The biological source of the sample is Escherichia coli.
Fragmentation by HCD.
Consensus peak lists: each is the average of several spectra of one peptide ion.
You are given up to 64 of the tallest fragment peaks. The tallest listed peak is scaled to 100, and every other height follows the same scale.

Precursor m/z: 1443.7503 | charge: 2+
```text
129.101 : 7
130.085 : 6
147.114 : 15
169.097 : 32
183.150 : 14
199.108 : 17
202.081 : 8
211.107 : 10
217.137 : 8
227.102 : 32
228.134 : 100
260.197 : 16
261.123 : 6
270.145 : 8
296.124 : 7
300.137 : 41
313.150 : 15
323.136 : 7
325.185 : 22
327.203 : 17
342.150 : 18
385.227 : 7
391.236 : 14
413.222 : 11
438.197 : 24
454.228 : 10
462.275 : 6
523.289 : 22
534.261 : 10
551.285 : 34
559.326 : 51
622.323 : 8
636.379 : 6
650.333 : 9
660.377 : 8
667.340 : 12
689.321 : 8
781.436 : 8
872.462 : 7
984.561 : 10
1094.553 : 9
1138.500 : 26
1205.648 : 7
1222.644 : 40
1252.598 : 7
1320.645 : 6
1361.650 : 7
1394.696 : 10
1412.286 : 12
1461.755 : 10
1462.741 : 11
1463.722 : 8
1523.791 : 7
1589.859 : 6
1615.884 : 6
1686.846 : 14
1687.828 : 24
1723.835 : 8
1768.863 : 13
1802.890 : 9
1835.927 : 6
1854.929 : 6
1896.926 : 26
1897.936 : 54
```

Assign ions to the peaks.
147.11	y1 +K
260.20	y2 +L
391.24	y3 +M
462.28	y4 +A
559.33	y5 +P
660.38	y6 +T
1222.64	y12
1394.70	y14 +GD
1896.93	y18
228.13	b2 +LN
327.20	b3 +V
667.34	b6 +PEN
129.10	y1-H2O
130.09	y1-NH3
1320.65	y13-NH3
211.11	b2-NH3
270.15	int. TPA
300.14	int. PAM
325.19	int. NPI
413.22	int. PAML
438.20	int. PENP
454.23	int. ENPI
551.29	int. PENPI
1897.94	y18 isotope

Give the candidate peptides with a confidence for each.
LNVPENPIIPYIEGDGIGVDVTPAMLK, carrying a sodium ion in place of a proton (+21.982 Da) at an undetermined site
Est. probability: 99%

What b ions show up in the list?
b2, b3 and b6.

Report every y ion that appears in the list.
y1, y2, y3, y4, y5, y6, y12, y14 and y18.

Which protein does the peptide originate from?
Isocitrate dehydrogenase [NADP] (icd, P08200), residues 21 to 47.